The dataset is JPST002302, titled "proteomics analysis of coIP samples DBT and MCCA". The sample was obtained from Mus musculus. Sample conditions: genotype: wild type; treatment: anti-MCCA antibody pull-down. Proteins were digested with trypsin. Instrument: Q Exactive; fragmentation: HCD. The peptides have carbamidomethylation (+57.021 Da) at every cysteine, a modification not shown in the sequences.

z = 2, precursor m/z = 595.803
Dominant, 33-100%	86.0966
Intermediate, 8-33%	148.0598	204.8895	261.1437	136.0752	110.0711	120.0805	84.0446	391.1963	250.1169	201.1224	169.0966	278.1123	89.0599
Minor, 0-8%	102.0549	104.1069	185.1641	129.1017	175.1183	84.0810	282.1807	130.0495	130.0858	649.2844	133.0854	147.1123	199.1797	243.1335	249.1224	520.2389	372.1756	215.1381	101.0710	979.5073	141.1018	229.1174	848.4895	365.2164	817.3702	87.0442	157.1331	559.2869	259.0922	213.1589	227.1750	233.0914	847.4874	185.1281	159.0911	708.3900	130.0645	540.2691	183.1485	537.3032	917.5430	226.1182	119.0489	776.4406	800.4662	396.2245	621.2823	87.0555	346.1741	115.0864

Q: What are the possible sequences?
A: {"NYLEQ[Deamidated]PAILE": "high"}

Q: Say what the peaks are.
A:
- imm L/I, 86.0966
- y1, 148.0598
- y2, 261.1437
- imm Y, 136.0752
- imm E-H2O, 84.0446
- b3, 391.1963
- a2, 250.1169
- internal-PA, 169.0966
- b2, 278.1123
- imm E, 102.0549
- internal-PAI, 282.1807
- y1-H2O, 130.0495
- b5, 649.2844
- internal-IL-CO, 199.1797
- y2-H2O, 243.1335
- b4, 520.2389
- internal-LEQ[Deamidated], 372.1756
- internal-PA-CO, 141.1018
- b7, 817.3702
- internal-AI-CO, 157.1331
- internal-EQ[Deamidated], 259.0922
- internal-IL, 227.1750
- internal-AI, 185.1281
- a5, 621.2823
- a1, 87.0555

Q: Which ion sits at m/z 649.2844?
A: m/z 649.2844 = b5; the first 5 residues (NYLEQ), charge 1+.

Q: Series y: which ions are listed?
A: y1 and y2.

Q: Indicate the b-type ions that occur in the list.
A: b2, b3, b4, b5 and b7.

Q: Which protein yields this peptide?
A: Isoform 2 of Sarcoplasmic/endoplasmic reticulum calcium ATPase 2 (Atp2a2, O55143-2), residues 989 to 998.